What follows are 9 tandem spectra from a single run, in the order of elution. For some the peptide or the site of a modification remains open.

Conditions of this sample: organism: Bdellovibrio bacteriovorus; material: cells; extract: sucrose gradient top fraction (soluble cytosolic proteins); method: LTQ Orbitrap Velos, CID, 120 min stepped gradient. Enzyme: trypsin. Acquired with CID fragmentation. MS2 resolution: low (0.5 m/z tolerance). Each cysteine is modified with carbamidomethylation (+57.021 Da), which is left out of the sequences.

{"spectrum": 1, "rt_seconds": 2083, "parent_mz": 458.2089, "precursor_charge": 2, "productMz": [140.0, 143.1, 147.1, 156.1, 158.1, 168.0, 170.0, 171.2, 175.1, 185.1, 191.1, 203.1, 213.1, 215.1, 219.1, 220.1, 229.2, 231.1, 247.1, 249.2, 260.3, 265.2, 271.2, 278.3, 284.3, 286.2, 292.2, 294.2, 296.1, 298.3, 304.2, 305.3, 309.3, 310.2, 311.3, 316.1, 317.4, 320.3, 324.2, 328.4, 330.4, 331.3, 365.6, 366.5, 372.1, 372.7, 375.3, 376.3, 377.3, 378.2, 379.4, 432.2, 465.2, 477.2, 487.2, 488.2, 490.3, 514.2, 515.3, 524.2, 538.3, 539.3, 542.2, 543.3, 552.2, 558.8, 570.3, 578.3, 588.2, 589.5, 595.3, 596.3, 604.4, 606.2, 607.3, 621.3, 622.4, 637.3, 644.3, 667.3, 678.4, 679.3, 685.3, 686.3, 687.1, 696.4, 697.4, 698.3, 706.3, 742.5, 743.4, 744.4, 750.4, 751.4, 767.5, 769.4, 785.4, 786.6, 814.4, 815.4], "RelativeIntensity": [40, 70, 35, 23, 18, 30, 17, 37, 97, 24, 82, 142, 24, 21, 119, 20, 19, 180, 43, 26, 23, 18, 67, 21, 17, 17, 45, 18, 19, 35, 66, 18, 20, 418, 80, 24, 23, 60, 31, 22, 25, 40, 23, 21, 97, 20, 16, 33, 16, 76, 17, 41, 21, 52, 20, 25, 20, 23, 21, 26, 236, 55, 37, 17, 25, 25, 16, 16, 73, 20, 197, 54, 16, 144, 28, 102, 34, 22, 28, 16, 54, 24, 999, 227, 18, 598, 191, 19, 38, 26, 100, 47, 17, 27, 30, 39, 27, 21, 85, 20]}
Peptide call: TEM(+15.99)VEYK (0.99)
Protein: Dienelactone hydrolase family protein (Bd0982, Q6MP81)
Position in protein: 24-30
Peak identities:
147.1: y1
203.1: a2
213.1: b2-H2O
231.1: b2
292.2: y2-H2O
310.2: y2
378.2: b3
379.4: b3 M+1
477.2: b4
538.3: y4
539.3: y4 M+1
588.2: b5-H2O
606.2: b5
607.3: b5 M+1
685.3: y5
686.3: y5 M+1
751.4: b6-H2O
769.4: b6
814.4: y6
815.4: y6 M+1

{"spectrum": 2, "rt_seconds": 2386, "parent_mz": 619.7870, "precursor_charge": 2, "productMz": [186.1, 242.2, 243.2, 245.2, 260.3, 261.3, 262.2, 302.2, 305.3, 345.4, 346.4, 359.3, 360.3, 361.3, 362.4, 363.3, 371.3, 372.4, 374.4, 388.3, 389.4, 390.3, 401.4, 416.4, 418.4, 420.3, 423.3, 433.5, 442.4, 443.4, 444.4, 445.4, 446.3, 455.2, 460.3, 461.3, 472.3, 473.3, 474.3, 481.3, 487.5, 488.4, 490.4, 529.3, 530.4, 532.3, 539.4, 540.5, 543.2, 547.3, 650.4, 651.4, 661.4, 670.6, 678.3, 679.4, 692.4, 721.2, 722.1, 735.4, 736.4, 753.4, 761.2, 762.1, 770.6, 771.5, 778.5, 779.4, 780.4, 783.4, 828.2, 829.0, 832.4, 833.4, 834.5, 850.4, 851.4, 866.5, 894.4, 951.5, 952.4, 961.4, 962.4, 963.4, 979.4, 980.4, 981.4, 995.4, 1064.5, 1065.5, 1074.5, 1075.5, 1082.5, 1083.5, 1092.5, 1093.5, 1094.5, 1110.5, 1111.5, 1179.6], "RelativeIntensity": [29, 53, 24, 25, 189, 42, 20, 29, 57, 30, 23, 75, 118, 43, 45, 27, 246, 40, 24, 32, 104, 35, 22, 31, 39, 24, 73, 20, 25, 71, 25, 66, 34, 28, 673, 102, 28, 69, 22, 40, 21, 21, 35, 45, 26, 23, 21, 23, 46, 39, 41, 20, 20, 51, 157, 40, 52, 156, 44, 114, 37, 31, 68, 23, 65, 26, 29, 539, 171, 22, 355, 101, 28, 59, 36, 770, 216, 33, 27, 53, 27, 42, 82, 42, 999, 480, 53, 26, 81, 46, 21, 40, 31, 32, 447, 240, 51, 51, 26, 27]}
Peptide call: RSTDSMGDELK (0.99)
Protein: Preprotein translocase (B9G79_00405, A0A1Z3N3Y0)
Position in protein: 41-51
Peak identities:
242.2: y2-H2O
260.3: y2
345.4: b3
371.3: y3-H2O
372.4: y3-H2O M+1
389.4: y3
460.3: b4
461.3: b4 M+1
529.3: b5-H2O
547.3: b5
650.4: a6
661.4: b6-NH3
678.3: b6
679.4: b6 M+1
692.4: y6
735.4: b7
736.4: b7 M+1
779.4: y7
780.4: y7 M+1
832.4: b8-H2O
833.4: b8-NH3
834.5: b8-NH3 M+1
850.4: b8
851.4: b8 M+1
894.4: y8
961.4: b9-H2O
962.4: b9-NH3
963.4: b9-NH3 M+1
979.4: b9
980.4: b9 M+1
995.4: y9
1064.5: y10-H2O or a10
1074.5: b10-H2O
1075.5: b10-NH3
1082.5: y10
1092.5: b10
1093.5: b10 M+1

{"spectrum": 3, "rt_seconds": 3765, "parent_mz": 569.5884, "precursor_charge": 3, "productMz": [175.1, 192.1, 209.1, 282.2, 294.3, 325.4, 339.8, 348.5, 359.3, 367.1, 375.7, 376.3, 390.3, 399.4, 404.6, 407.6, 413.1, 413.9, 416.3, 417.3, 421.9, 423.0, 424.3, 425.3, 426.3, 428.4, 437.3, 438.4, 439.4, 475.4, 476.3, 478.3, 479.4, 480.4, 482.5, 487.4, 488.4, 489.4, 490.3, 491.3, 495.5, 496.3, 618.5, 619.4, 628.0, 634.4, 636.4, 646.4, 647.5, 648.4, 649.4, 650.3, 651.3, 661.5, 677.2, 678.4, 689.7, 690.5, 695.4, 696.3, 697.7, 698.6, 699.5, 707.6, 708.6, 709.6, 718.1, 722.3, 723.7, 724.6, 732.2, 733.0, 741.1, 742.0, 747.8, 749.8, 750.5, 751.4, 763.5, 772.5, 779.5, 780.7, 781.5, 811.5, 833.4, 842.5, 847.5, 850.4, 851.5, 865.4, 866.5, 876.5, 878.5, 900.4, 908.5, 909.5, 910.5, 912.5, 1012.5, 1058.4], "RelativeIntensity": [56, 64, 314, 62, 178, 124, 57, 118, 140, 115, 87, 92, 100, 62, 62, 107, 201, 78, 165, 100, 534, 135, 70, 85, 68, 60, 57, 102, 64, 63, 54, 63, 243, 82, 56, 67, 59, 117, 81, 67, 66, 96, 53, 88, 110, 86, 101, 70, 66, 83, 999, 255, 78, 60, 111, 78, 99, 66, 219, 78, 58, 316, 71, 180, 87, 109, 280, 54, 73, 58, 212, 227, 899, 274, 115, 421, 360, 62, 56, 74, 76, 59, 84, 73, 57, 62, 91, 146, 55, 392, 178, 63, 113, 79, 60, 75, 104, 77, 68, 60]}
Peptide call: AHPFNQM(+15.99)DTPEEFK (0.99)
Protein: Maleylacetoacetate isomerase (B9G79_16865, A0A1Z3NCB5)
Position in protein: 204-217
Peak identities:
209.1: b2
294.3: y2
325.4: y5²⁺
348.5: b6²⁺
375.7: y6²⁺
421.9: b7²⁺
479.4: b8²⁺
628.0: y10²⁺
649.4: y5
650.3: y5 M+1
695.4: b6
696.3: b6 M+1
698.6: b12-H2O²⁺
707.6: b12²⁺
741.1: y12-H2O²⁺
749.8: y12²⁺
750.5: y6
751.4: y6 M+1
842.5: b7
865.4: y7
866.5: y7 M+1
1012.5: y8
1058.4: b9

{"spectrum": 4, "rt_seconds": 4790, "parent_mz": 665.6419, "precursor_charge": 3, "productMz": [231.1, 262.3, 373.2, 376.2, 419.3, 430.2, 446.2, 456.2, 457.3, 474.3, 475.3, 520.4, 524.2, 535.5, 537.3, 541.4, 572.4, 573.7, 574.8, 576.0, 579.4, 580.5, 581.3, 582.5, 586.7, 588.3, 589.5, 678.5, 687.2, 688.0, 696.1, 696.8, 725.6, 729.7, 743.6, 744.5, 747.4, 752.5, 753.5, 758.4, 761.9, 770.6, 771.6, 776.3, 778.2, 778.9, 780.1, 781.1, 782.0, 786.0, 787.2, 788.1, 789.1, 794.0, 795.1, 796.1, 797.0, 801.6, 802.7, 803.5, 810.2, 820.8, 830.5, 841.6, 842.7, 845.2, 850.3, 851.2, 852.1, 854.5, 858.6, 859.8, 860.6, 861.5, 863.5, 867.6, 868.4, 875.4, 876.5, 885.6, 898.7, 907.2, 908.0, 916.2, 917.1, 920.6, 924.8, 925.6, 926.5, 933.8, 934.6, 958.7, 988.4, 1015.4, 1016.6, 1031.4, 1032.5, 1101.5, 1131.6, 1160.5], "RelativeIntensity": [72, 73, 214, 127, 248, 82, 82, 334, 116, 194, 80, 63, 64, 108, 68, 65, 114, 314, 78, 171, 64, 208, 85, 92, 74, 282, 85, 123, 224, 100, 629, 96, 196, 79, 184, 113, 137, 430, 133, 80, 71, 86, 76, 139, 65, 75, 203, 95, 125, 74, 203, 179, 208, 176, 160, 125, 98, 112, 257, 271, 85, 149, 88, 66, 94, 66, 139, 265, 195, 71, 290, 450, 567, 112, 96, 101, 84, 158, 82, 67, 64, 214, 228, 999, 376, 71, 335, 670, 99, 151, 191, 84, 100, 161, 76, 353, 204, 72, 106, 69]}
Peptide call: unassigned

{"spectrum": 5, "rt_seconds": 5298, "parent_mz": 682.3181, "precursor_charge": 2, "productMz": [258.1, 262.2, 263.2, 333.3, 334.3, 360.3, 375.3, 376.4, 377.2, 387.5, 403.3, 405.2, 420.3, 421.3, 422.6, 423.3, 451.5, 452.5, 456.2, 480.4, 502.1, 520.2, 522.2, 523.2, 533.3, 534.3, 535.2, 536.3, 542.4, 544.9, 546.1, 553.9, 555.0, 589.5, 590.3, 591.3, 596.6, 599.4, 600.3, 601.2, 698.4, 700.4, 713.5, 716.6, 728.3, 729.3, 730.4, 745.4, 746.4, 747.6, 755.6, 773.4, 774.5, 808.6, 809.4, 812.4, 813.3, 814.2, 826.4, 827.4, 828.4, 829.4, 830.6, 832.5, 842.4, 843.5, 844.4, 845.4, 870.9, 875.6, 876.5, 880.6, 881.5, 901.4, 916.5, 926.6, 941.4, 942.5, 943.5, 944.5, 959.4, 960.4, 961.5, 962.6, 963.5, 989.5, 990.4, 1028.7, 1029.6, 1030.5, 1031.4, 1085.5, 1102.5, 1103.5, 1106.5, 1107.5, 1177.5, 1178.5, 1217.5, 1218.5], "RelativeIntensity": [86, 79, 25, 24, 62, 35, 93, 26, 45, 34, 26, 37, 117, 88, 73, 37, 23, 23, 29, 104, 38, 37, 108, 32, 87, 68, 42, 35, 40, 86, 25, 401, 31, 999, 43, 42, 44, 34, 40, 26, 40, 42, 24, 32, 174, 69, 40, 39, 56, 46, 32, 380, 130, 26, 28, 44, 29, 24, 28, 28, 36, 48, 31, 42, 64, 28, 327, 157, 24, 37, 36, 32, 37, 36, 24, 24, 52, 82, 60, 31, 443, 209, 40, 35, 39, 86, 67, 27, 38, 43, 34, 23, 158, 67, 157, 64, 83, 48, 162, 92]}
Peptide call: GEAFDAHNFLDK (0.99)
Protein: UDP-N-acetylmuramoyl-tripeptide--D-alanyl-D-alanine ligase (murF, A0A1Z3N5B3)
Position in protein: 46-57
Peak identities:
258.1: b3
262.2: y2
375.3: y3
376.4: y3 M+1
377.2: a4
405.2: b4
480.4: y8²⁺
502.1: b5-H2O
520.2: b5
522.2: y4
523.2: y4 M+1
544.9: y9-H2O²⁺
553.9: y9²⁺
589.5: y10²⁺
591.3: b6
728.3: b7
729.3: b7 M+1
773.4: y6
774.5: y6 M+1
826.4: y7-H2O
827.4: y7-NH3
842.4: b8
843.5: b8 M+1
844.4: y7
845.4: y7 M+1
942.5: y8-NH3
943.5: y8-NH3 M+1
959.4: y8
960.4: y8 M+1
989.5: b9
990.4: b9 M+1
1085.5: b10-NH3
1102.5: b10
1103.5: b10 M+1
1106.5: y9
1107.5: y9 M+1
1177.5: y10
1178.5: y10 M+1
1217.5: b11
1218.5: b11 M+1

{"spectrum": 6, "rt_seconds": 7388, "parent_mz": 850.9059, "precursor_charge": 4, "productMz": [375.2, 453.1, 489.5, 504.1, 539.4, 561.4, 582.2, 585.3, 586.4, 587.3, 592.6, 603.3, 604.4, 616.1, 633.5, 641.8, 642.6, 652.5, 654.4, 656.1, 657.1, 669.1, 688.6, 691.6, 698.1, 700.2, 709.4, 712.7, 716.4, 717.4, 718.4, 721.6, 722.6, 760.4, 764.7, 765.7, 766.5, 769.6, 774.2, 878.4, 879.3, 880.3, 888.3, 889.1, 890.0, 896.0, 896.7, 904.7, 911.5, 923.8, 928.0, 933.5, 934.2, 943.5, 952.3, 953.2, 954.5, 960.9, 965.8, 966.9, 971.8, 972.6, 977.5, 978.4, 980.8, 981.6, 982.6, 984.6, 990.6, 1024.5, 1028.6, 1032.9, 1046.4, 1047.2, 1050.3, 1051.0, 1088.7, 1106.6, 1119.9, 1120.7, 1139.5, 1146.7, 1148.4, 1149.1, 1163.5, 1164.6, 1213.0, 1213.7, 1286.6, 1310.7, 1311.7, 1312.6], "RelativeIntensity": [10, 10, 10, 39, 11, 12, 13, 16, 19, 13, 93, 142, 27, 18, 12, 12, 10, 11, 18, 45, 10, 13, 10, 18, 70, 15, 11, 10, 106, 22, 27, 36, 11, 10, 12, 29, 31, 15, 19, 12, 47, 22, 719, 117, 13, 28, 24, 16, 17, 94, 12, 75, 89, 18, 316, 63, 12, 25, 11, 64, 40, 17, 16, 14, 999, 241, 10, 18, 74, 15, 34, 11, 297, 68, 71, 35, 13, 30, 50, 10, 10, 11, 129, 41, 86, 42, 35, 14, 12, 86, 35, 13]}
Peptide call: M(+15.99)GDIAVINFEGFMGGAPLENGSGTDHHLELGAK (0.90)
Protein: Trigger factor (tig, Q6MH01)
Position in protein: 162-194
Peak identities:
504.1: b5
592.6: y17³⁺
603.3: b6
604.4: b6 M+1
716.4: b7
717.4: b7 M+1
718.4: y14²⁺
888.3: y17²⁺
896.0: y26³⁺
923.8: y18²⁺
952.3: y19²⁺
980.8: y20²⁺
1046.4: y21²⁺
1106.6: b10
1148.4: y23²⁺
1163.5: b11
1164.6: b11 M+1
1310.7: b12
1311.7: b12 M+1

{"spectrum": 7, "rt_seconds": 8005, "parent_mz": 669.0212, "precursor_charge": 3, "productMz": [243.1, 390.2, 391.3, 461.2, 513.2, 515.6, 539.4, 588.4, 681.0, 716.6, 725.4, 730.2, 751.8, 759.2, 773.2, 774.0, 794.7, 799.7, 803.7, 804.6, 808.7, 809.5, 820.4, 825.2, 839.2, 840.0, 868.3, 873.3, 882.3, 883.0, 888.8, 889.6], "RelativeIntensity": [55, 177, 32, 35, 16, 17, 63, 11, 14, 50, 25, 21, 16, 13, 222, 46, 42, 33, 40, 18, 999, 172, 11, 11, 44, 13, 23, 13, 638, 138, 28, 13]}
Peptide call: IEM(+15.99)APLM(+15.99)DKLGESGRLGR (0.60)
Peak identities:
243.1: b2
390.2: b3
391.3: b3 M+1
461.2: b4
539.4: y15³⁺
773.2: y14²⁺
808.7: y15²⁺
882.3: y16²⁺

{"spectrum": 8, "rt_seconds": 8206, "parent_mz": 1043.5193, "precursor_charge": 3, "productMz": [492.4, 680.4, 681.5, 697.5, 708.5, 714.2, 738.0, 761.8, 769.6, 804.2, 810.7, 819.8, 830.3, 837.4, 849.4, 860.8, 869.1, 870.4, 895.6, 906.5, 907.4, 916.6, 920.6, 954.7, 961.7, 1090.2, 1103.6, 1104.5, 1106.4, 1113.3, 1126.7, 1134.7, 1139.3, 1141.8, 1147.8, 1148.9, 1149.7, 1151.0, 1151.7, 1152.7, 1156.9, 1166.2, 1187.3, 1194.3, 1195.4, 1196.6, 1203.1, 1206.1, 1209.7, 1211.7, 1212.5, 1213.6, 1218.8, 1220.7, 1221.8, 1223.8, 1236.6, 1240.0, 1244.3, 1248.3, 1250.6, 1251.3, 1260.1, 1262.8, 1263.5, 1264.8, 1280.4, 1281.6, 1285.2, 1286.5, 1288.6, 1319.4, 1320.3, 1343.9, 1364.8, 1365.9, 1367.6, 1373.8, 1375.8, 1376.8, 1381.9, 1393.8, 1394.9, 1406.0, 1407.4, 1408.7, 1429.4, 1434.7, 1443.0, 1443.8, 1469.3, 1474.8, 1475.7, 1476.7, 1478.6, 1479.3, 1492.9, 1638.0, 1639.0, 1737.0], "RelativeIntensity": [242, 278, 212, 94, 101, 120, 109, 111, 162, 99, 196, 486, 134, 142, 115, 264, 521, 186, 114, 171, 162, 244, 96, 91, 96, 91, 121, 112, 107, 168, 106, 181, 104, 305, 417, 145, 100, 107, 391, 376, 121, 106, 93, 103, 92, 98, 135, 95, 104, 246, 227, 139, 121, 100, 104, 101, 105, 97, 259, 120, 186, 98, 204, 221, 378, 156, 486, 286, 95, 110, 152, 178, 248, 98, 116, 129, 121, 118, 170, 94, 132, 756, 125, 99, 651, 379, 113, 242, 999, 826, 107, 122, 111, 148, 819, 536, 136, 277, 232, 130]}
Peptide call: none found

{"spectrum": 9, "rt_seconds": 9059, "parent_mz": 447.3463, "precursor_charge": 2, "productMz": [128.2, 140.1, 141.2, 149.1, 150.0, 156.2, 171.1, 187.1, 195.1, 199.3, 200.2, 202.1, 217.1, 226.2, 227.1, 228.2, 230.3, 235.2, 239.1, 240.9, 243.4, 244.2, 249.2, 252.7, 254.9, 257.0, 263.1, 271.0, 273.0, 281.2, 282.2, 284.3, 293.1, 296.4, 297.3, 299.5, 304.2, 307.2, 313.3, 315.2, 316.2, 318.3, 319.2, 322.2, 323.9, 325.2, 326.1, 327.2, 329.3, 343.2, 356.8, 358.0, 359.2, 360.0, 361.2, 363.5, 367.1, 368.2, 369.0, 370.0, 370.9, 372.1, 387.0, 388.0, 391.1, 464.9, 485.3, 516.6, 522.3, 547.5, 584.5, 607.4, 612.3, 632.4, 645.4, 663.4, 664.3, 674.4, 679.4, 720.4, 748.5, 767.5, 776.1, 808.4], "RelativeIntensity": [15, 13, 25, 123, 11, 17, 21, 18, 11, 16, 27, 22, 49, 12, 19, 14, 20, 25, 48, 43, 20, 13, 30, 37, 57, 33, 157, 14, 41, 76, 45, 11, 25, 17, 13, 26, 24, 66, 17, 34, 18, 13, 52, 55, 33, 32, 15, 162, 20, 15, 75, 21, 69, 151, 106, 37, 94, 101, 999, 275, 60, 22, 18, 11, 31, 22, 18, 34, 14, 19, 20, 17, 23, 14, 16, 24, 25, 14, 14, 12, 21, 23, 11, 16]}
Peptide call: no confident match